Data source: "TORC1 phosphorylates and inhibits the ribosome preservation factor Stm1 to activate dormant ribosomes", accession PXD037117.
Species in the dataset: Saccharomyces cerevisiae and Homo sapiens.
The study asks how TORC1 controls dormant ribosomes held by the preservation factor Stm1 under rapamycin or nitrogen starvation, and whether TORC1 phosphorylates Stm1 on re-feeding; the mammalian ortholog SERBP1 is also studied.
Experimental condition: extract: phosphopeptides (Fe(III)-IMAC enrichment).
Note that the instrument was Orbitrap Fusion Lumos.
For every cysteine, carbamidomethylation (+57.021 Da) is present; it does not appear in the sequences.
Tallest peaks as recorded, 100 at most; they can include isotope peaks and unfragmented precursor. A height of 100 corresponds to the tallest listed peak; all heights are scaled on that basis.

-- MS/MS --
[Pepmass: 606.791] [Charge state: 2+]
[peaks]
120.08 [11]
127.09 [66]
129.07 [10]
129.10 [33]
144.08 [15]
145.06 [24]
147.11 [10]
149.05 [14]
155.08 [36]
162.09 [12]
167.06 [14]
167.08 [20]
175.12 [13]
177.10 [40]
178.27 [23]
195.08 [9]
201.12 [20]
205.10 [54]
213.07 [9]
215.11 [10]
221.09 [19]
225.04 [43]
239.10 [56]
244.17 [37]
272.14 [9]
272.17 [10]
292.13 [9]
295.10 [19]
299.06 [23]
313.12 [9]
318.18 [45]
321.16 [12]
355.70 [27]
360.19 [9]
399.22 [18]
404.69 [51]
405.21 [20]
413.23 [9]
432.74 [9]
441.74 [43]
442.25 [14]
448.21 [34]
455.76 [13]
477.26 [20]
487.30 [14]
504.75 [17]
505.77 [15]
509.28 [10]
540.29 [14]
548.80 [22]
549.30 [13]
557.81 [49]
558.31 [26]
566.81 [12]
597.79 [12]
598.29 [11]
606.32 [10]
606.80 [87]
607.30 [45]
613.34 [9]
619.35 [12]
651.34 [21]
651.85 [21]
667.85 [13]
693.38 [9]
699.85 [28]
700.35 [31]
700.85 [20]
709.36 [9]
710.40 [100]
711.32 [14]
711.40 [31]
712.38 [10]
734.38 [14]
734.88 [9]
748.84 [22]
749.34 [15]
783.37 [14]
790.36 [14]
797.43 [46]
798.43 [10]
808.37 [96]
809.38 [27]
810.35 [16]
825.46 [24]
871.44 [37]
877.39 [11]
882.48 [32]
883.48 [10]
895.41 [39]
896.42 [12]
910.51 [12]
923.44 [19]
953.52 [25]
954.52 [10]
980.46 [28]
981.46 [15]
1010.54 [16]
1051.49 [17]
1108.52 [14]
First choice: GFLSPGSRS[Phospho]PK (confidence 75%); else GFLSPGS[Phospho]RSPK (confidence 25%)
Localization is not certain.
Precursor neutral mass: 1211.567 Da
Identified fragments (top candidate):
F immonium: 120.08
internal PG-28: 127.09
y_1-18: 129.10
internal GS: 145.06
y_1: 147.11
internal PG: 155.08
a_2: 177.10
internal LS: 201.12
b_2: 205.10
y_2: 244.17
b_3: 318.18
y_7-98(2+): 355.70
y_8-98(2+): 399.22
y_7(2+): 404.69
b_4: 405.21
y_8(2+): 448.21
y_9-98(2+): 455.76
y_9(2+): 504.75
precursor-98(2+): 557.81
precursor-98(2+) 13C: 558.31
precursor-18(2+): 597.79
precursor-18(2+) 13C: 598.29
precursor(2+): 606.80
precursor(2+) 13C: 607.30
y_6-98: 613.34
y_7-98: 710.40
y_6: 711.32
y_7-98 13C: 711.40
y_7-18: 790.36
y_8-98: 797.43
y_8-98 13C: 798.43
y_7: 808.37
y_7 13C: 809.38
b_9-98: 871.44
y_8-18: 877.39
y_8: 895.41
y_8 13C: 896.42
y_9-98: 910.51